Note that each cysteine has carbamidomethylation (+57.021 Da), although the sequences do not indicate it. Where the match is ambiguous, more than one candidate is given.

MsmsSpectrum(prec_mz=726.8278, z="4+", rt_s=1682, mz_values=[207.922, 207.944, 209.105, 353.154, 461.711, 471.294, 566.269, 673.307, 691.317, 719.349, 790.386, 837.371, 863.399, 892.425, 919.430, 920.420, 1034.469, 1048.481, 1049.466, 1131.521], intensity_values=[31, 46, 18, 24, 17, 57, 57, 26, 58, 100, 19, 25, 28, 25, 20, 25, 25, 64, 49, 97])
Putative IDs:
1. HAGSPPGSVEEPSPGGENSPGGGGSPCLSSR, 90%
Molecular formula: C117H182N38O47S | Monoisotopic mass: 2903.2740 Da | Error: +2.8 ppm | Intensity explained: 69% | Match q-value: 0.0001 | From protein: Protein kintoun (DNAAF2, Q9NVR5) | Species: Homo sapiens | Precursor neutral mass: 2903.282 Da | Stretches of unproven order: H1-A2, G3-S4, P5-S8, P12-S19, G24-S25, P26-R31
Interpreted peaks:
* 719.349 = y6
* 1131.521 = y12
* 1048.481 = b11
* 691.317 = b8
* 566.269 = y12++
* 863.399 = y8
* 673.307 = b8-H2O
* 920.420 = y9
* 1034.469 = y11
* 353.154 = b4
* 919.430 = b10
* 790.386 = b9
* 209.105 = b2

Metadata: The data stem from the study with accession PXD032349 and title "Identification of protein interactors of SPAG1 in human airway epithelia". Origin (species): Homo sapiens. The digesting enzyme was trypsin. Instrument: Q Exactive HF, HCD.